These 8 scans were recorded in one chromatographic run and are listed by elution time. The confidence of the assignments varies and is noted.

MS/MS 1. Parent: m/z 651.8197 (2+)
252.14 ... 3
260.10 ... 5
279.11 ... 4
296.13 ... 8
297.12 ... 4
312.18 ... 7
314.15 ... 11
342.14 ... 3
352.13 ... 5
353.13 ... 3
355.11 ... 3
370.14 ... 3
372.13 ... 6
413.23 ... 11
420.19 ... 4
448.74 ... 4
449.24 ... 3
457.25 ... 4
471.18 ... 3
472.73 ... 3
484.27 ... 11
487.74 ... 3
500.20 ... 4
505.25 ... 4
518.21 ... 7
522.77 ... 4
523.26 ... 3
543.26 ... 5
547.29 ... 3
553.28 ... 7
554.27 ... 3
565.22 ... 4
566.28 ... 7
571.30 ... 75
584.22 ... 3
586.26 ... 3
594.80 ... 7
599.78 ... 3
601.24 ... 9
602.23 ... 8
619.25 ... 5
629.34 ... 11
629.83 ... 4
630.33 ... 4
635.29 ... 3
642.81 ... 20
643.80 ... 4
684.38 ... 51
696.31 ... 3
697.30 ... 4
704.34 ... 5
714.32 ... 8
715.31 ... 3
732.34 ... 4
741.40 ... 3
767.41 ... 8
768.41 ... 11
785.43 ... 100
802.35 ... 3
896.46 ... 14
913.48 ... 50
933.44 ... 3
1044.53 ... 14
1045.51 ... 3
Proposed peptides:
  GGGSMQTISATHR (99%)
Modifications: none
Calculated monoisotopic mass: 1301.6146 Da
Cleavages seen: 10 of 12
Labelled peaks: 312.18: y(2), 372.13: b(5)-H2O, 413.23: y(3), 448.74: y(8)-NH3^2, 457.25: y(8)^2, 484.27: y(4), 500.20: b(6)-H2O, 518.21: b(6), 522.77: y(9)^2, 553.28: y(5)-H2O, 554.27: y(5)-NH3, 566.28: y(10)^2, 571.30: y(5), 594.80: y(11)^2, 601.24: b(7)-H2O, 602.23: b(7)-NH3, 619.25: b(7), 642.81: parent-H2O^2, 684.38: y(6), 704.34: a(8), 714.32: b(8)-H2O, 715.31: b(8)-NH3, 732.34: b(8), 767.41: y(7)-H2O, 768.41: y(7)-NH3, 785.43: y(7), 802.35: b(9)-NH3, 896.46: y(8)-NH3, 913.48: y(8), 1044.53: y(9)

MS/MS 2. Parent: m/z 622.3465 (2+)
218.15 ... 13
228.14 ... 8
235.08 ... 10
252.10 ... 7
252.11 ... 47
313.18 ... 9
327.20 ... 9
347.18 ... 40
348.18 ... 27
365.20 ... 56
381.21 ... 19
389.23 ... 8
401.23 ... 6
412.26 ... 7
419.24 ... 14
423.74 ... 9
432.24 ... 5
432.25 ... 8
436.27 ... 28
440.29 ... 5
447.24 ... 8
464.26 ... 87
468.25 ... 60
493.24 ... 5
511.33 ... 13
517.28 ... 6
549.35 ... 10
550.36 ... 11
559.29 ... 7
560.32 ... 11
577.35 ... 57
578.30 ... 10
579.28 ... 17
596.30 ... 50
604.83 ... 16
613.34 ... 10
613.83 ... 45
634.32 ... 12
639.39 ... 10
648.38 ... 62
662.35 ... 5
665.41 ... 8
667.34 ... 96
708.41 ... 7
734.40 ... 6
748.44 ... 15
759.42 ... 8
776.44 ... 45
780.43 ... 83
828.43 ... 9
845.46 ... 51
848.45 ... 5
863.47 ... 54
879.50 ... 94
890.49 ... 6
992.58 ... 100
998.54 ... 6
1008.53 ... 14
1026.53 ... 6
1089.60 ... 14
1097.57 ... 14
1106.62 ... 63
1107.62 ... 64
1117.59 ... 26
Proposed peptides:
  HNLVLAQSYAK (99%)
Modifications: none
Calculated monoisotopic mass: 1242.6721 Da
Cleavages seen: 10 of 10
Labelled peaks: 218.15: y(2), 228.14: internal NL, 235.08: b(2)-NH3, 252.11: b(2), 327.20: internal NLV, 347.18: b(3)-H2O, 365.20: b(3), 381.21: y(3), 412.26: internal VLAQ, 432.24: b(8)^2, 436.27: a(4), 440.29: internal NLVL, 447.24: b(4)-NH3, 464.26: b(4), 468.25: y(4), 549.35: a(5), 560.32: b(5)-NH3, 577.35: b(5), 578.30: y(5)-H2O, 579.28: y(5)-NH3, 596.30: y(5), 613.34: parent-H2O^2, 613.83: parent-NH3^2, 648.38: b(6), 667.34: y(6), 759.42: b(7)-NH3, 776.44: b(7), 780.43: y(7), 845.46: b(8)-H2O, 863.47: b(8), 879.50: y(8), 992.58: y(9), 998.54: a(9), 1008.53: b(9)-H2O, 1026.53: b(9), 1089.60: y(10)-NH3, 1097.57: b(10), 1106.62: y(10), 1107.62: y(10)+i

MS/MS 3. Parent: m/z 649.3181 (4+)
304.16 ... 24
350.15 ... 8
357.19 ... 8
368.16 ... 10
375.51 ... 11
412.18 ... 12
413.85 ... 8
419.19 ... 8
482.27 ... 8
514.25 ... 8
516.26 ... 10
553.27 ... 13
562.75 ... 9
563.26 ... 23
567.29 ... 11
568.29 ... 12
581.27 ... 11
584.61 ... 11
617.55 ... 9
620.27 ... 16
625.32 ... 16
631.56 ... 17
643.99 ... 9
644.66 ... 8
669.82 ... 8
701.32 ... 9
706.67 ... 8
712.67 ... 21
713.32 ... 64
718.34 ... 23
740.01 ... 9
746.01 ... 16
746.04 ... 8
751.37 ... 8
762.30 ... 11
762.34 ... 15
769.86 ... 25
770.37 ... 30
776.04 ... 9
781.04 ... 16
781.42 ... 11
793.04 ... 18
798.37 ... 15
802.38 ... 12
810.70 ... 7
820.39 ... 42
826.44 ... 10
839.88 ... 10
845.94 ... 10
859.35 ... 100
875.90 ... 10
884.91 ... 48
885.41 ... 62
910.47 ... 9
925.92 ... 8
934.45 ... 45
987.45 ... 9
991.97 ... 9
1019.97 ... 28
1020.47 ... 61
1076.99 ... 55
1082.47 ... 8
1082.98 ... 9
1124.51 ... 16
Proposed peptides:
  AIASVNGNVETLSVDHKPNNDDER (99%)
Modifications: none
Calculated monoisotopic mass: 2593.2368 Da
Cleavages seen: 16 of 23
Labelled peaks: 304.16: y(2), 375.51: y(9)^3, 413.85: y(10)^3, 419.19: y(3), 562.75: y(9)^2, 620.27: y(10)^2, 631.56: y(23)^4, 713.32: y(12)^2, 718.34: y(19)^3, 751.37: y(20)^3, 762.30: y(6), 769.86: y(13)^2, 770.37: y(13)^2+i, 820.39: y(14)^2, 826.44: b(9), 859.35: y(7), 875.90: y(15)-H2O^2, 884.91: y(15)^2, 885.41: y(15)^2+i, 925.92: y(16)-NH3^2, 934.45: y(16)^2, 987.45: y(8), 1019.97: y(18)^2, 1020.47: y(18)^2+i, 1076.99: y(19)^2, 1124.51: y(9)

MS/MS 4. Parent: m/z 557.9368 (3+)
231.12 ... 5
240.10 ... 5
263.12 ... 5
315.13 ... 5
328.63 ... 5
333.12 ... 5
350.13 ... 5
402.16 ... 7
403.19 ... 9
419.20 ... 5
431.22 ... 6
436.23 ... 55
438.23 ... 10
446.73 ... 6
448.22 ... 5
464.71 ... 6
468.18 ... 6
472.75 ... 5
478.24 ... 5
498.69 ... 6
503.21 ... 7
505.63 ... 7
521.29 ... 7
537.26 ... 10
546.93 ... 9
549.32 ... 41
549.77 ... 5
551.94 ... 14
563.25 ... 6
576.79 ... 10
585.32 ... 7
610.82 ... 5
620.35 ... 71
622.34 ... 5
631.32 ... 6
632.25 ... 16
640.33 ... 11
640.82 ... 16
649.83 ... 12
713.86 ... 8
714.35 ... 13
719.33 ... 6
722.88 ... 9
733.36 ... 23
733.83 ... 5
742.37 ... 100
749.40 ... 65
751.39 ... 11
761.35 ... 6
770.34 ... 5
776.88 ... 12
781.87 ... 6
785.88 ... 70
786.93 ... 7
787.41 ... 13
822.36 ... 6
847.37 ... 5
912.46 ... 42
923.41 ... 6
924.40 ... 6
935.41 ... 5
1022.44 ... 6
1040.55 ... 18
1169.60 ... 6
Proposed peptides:
  TSGEQEKYEAIFNR (99%)
Modifications: none
Calculated monoisotopic mass: 1670.7900 Da
Cleavages seen: 10 of 13
Labelled peaks: 315.13: internal GEQ, 402.16: internal SGEQ, 419.20: y(3)-NH3, 436.23: y(3), 448.22: y(7)-NH3^2, 503.21: b(5), 549.32: y(4), 551.94: parent-H2O^3, 576.79: y(9)-NH3^2, 620.35: y(5), 632.25: b(6), 640.33: y(10)-H2O^2, 640.82: y(10)-NH3^2, 713.86: y(11)^2, 733.36: y(12)-H2O^2, 742.37: y(12)^2, 749.40: y(6), 776.88: y(13)-H2O^2, 785.88: y(13)^2, 912.46: y(7), 923.41: b(8), 1040.55: y(8), 1169.60: y(9)

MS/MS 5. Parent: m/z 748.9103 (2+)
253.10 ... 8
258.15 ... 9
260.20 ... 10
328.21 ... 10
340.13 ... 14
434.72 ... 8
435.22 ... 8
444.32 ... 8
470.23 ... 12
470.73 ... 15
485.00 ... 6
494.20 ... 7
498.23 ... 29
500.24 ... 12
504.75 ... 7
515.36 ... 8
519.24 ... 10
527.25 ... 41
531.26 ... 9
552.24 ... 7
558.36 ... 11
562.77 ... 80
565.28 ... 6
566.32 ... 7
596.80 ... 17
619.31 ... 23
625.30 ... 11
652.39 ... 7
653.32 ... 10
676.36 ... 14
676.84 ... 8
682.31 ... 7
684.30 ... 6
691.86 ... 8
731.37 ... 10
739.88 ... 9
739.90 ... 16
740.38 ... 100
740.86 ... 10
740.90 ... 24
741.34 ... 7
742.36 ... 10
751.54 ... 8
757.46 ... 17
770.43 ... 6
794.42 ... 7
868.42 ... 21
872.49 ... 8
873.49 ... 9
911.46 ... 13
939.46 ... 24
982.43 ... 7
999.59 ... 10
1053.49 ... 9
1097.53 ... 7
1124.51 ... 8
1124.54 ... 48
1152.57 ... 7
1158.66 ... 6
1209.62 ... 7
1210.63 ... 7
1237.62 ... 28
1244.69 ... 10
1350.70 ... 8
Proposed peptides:
  RPEDLEQANALIK (99%)
Modifications: none
Calculated monoisotopic mass: 1495.7995 Da
Cleavages seen: 8 of 12
Labelled peaks: 260.20: y(2), 434.72: b(7)^2, 435.22: b(7)^2+i, 444.32: y(4), 470.23: b(8)^2, 498.23: b(4), 527.25: b(9)^2, 558.36: y(5), 562.77: b(10)^2, 619.31: b(11)^2, 739.90: parent-H2O^2, 757.46: y(7), 868.42: b(7), 911.46: a(8), 939.46: b(8), 999.59: y(9), 1053.49: b(9), 1124.54: b(10), 1209.62: a(11), 1237.62: b(11), 1350.70: b(12)

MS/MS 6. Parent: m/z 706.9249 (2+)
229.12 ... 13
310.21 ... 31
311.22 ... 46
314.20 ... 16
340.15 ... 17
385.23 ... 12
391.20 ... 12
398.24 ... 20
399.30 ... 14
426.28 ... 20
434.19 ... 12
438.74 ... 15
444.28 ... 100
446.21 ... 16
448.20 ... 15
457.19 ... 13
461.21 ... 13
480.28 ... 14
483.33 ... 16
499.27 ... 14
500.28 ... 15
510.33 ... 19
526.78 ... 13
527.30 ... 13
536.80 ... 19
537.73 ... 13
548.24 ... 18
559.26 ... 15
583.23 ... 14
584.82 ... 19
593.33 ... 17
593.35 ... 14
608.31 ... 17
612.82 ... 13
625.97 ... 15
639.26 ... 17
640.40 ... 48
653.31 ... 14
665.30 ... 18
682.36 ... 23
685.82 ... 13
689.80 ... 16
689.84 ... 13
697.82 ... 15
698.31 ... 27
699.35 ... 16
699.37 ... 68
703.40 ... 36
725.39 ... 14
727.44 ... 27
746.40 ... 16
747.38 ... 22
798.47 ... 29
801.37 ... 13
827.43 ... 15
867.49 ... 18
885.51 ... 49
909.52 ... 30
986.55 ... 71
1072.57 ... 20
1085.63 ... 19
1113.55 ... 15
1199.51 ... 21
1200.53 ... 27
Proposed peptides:
  LTIVTSASPVPTVK (99%)
Modifications: none
Calculated monoisotopic mass: 1411.8286 Da
Cleavages seen: 7 of 13
Labelled peaks: 310.21: b(3)-H2O, 426.28: y(4)-H2O, 444.28: y(4), 510.33: b(5)-H2O, 640.40: y(6), 727.44: y(7), 798.47: y(8), 867.49: y(9)-H2O, 885.51: y(9), 986.55: y(10), 1085.63: y(11)

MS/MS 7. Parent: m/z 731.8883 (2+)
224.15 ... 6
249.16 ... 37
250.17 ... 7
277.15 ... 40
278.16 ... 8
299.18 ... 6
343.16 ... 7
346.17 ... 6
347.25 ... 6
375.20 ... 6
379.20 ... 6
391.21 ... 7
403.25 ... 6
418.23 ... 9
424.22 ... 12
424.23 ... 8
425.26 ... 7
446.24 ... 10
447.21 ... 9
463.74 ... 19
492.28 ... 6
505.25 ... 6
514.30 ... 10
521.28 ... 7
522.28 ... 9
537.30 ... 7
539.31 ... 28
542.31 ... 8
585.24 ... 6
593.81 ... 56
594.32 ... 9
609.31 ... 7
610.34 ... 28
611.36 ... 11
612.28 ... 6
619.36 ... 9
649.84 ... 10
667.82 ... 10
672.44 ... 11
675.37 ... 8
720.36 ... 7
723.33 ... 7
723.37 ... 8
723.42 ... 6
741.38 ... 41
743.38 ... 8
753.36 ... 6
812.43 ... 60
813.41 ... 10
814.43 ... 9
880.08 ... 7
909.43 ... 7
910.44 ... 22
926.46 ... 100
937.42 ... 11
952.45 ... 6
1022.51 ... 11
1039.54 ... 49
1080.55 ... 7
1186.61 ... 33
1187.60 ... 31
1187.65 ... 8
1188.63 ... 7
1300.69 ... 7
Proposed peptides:
  YLFLNAMANHLR (65%)
  YIFLNAMANHLR (35%)
Mass alone cannot separate the I and L versions.
Labelled peaks (top candidate): 249.16: a(2), 277.15: b(2), 375.20: internal FLN, 424.22: b(3), 425.26: y(3), 446.24: internal FLNA, 463.74: y(8)^2, 522.28: y(4)-NH3, 537.30: b(4), 539.31: y(4), 593.81: y(10)^2, 610.34: y(5), 723.37: parent-NH3^2, 741.38: y(6), 812.43: y(7), 909.43: y(8)-NH3, 926.46: y(8), 1022.51: y(9)-NH3, 1039.54: y(9), 1186.61: y(10)

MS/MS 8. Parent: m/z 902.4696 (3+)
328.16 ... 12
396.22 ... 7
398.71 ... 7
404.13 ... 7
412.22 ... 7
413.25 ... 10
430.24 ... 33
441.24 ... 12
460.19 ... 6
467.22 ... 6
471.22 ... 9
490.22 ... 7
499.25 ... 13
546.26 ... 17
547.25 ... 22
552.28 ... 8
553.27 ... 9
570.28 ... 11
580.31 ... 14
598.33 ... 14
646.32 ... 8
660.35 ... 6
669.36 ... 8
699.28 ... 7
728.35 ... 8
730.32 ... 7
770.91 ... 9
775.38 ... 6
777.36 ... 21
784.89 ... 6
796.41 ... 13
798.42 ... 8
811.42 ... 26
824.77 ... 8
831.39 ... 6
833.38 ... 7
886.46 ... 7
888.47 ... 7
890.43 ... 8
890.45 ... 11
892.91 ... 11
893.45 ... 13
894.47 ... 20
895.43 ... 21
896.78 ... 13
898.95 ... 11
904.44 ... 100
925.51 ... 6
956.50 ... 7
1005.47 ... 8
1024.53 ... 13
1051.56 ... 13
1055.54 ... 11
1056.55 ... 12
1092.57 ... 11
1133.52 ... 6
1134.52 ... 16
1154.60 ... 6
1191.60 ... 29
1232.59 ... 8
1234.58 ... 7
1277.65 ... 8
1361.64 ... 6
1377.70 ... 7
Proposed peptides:
  FSQNQTHLDRDILLDIHLNEQR (90%)
Modifications: none
Calculated monoisotopic mass: 2704.3681 Da
Cleavages seen: 6 of 21
Labelled peaks: 398.71: y(6)^2, 460.19: b(4)-NH3, 546.26: y(4), 728.35: b(12)^2, 784.89: b(13)^2, 796.41: y(6), 890.43: b(15)-NH3^2, 896.78: parent-NH3^3, 898.95: b(15)^2, 1024.53: y(8)

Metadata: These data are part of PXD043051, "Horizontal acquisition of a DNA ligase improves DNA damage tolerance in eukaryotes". The analysed material came from Adineta vaga. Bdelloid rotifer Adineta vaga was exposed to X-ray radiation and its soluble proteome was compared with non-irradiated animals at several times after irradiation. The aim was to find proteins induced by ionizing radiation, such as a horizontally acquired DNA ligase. Sample details: material: whole animal soluble protein extract. Cleavage enzyme: trypsin. The instrument was timsTOF Pro.